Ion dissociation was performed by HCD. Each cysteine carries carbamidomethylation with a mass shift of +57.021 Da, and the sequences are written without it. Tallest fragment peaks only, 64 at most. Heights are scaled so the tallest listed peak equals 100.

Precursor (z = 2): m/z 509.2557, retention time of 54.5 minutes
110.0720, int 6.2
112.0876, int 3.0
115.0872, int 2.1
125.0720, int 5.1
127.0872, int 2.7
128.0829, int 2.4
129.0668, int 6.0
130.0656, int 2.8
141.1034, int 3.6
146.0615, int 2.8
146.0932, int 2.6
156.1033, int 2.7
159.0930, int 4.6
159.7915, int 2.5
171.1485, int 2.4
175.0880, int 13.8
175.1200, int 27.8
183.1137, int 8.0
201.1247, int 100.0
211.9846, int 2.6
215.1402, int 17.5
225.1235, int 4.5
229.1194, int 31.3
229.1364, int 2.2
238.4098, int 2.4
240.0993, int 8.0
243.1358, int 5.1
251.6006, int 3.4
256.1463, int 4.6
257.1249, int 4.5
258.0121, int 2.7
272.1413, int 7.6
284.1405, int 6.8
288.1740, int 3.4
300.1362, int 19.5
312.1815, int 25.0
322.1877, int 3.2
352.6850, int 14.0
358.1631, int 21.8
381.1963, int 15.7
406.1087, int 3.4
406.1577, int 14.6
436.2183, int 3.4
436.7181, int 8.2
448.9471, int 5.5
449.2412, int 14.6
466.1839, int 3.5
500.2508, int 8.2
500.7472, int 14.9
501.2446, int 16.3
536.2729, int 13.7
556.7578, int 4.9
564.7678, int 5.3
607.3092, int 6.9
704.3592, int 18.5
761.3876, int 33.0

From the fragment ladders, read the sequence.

Precursor neutral mass is 1016.497 Da (m/z 509.2557, charge state 2+).

From a start of water plus a proton (19.018), the y ions read from the C-terminal end:
y1 175.1200: +156.1022 = R
y2 312.1815: +137.0615 = H
y3 449.2412: +137.0597 = H
y4 536.2729: +87.0317 = S
y5 607.3092: +71.0363 = A
y6 704.3592: +97.0500 = P
y7 761.3876: +57.0284 = G
Delta (MH+ - last y): 256.12 = perhaps Q + Q

Combined: [256.12]GPASHHR. These steps give only the mass of each gap.

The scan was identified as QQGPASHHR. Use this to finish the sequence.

QQ weighs 256.117, for the gap of 256.12.
Peptide mass: 1016.490 Da (calculated).

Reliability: 99%
Labelled peaks: Imm-H = 110.0720; Imm-R-NH3 = 112.0876; y1 = 175.1200; b2-NH3 = 240.0993; b2 = 257.1249; y2 = 312.1815; y6^2 = 352.6850; y7^2 = 381.1963; y8-H2O^2 = 436.2183; y8-NH3^2 = 436.7181; y3 = 449.2412; precursor-H2O^2 = 500.2508; precursor-NH3^2 = 500.7472; precursor-NH3^2 M+1 = 501.2446; y4 = 536.2729; y5 = 607.3092; y6 = 704.3592; y7 = 761.3876